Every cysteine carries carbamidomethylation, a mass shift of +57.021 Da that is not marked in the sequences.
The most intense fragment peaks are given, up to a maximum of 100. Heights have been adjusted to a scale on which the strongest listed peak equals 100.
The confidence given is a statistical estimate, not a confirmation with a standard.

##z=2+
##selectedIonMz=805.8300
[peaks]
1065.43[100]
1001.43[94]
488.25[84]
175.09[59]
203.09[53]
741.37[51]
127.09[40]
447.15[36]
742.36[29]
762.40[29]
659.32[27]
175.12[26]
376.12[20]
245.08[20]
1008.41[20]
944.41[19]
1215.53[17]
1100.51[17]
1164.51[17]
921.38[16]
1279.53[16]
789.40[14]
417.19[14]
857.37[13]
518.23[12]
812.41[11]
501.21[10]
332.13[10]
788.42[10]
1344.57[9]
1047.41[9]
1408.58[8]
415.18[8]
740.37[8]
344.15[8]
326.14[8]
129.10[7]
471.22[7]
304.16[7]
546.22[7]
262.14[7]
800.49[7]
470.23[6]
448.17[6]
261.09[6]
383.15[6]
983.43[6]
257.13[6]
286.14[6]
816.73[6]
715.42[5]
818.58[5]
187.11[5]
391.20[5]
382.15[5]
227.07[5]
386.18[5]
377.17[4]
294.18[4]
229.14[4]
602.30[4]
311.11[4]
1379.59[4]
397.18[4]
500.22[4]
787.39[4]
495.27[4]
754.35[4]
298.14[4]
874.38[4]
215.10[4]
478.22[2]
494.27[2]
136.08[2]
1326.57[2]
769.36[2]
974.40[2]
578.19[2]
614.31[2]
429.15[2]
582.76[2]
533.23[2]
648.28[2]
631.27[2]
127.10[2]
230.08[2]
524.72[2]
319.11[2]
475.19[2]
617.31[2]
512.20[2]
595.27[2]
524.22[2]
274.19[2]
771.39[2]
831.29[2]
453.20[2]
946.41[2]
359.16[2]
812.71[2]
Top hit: AMEDVGSDM(+15.99)GNPSER
Confidence in the match: very strong
Mass error: +6.6 ppm; Cleavages seen: 12 of 14; Source protein: Peptidyl-prolyl cis-trans isomerase CYP19-3 (CYP19-3, Q38867); Position in protein: 148-162; Precursor neutral mass: 1609.645 Da
Peaks accounted for: y1 at 175.12, y2 at 304.16, y3 at 391.20, y4 at 488.25, y5 at 602.30, y6 at 659.32, y8 at 921.38, y9 at 1008.41, y10 at 1065.43, y11 at 1164.51, y11(2+) at 582.76, y12 at 1279.53, y13 at 1408.58, b2 at 203.09, b3 at 332.13, b4 at 447.15, b5 at 546.22, y4-H2O at 470.23, y4-NH3 at 471.22, y7-CH4SO at 742.36, y9-CH4SO at 944.41, y10-CH4SO at 1001.43, y10-H2O(2+) at 524.22, y10-NH3(2+) at 524.72, y11-CH4SO at 1100.51, y12-CH4SO at 1215.53, y12-H2O(2+) at 631.27, y13-CH4SO at 1344.57, b4-H2O at 429.15, a2 at 175.09, a5 at 518.23, internal DV-CO at 187.11, internal DV at 215.10, internal ED-H2O at 227.07, internal ED at 245.08, internal ME at 261.09, internal M(+15.99)GN at 319.11, internal EDV-H2O at 326.14, internal EDV at 344.15, internal DVGS at 359.16, internal MED at 376.12, internal MEDV at 475.19

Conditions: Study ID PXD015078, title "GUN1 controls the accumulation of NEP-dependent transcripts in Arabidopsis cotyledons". Source organism: Arabidopsis thaliana. Sample conditions: strain: Col-0; genotype: wild type; material: seedlings (cotyledons); treatment: lincomycin; time: 6 days after sowing; extract: soluble protein fraction. For digestion, trypsin was used. Run on Q Exactive.